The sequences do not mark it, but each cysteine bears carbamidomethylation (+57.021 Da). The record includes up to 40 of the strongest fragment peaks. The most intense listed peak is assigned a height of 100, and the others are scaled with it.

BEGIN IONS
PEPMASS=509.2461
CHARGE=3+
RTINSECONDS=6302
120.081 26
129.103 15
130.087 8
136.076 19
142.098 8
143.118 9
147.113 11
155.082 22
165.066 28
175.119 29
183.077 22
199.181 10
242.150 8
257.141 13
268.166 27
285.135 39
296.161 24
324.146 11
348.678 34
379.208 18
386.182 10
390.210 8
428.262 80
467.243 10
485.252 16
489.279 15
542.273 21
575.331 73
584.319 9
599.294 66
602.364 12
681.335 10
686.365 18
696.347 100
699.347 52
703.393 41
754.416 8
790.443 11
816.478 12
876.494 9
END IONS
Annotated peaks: y1 (175.12), y3 (379.21), y4 (542.27), y5 (599.29), y6 (696.35), y6++ (348.68), b2 (285.14), b3 (386.18), b4 (485.25), b5 (584.32), b6 (699.35), b4-H2O (467.24), b6-H2O (681.34), a2 (257.14), int PG (155.08), F immonium (120.08), Y immonium (136.08)
Best match: HFTVVDMPGYGFR (99%)
Modified residues: none
Formula: C71H100N18O18S
Species: Homo sapiens
Residues whose order the peaks leave open: H1-F2, G11-F12

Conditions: Species sampled: Homo sapiens. The sample: run type: fraction series; strain: HEK293; material: cells; dose: 250 µg peptide; fraction: 05. The peptides result from digestion with trypsin. Acquired with HCD fragmentation.